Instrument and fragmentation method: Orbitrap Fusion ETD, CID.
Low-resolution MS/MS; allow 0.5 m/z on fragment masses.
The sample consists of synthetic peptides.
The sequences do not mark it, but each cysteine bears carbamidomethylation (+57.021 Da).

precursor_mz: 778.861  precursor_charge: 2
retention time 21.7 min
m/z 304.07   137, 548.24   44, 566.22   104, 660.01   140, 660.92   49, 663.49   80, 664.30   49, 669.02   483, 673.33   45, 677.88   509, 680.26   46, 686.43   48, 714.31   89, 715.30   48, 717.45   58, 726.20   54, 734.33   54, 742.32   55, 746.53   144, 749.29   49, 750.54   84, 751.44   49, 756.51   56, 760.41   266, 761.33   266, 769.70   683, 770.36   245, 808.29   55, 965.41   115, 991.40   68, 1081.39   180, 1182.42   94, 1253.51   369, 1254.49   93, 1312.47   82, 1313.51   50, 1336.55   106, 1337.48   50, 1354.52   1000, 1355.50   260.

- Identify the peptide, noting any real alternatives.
  GGHNTVNQCLTATPS 99%

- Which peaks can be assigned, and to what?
  y3 at 304.07, b6-18 at 548.24, b6 at 566.22, b13^2 at 677.88, b7 at 680.26, y7 at 749.29, y14^2 at 750.54, precursor-18^2 at 769.70, b8 at 808.29, y9 at 991.40, b10 at 1081.39, b11 at 1182.42, b12 at 1253.51, b12 isotope at 1254.49, b13-18 at 1336.55, b13 at 1354.52, b13 isotope at 1355.50

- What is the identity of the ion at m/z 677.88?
  You are looking at b13^2 at m/z 677.88, which corresponds to the first 13 residues (GGHNTVNQCLTAT), charge 2+.

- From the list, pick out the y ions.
  y3, y7, y9 and y14.

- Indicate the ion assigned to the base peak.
  mz=1354.52; ion=b13; description=the first 13 residues (GGHNTVNQCLTAT), charge 1+

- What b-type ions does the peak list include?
  b6, b7, b8, b10, b11, b12 and b13.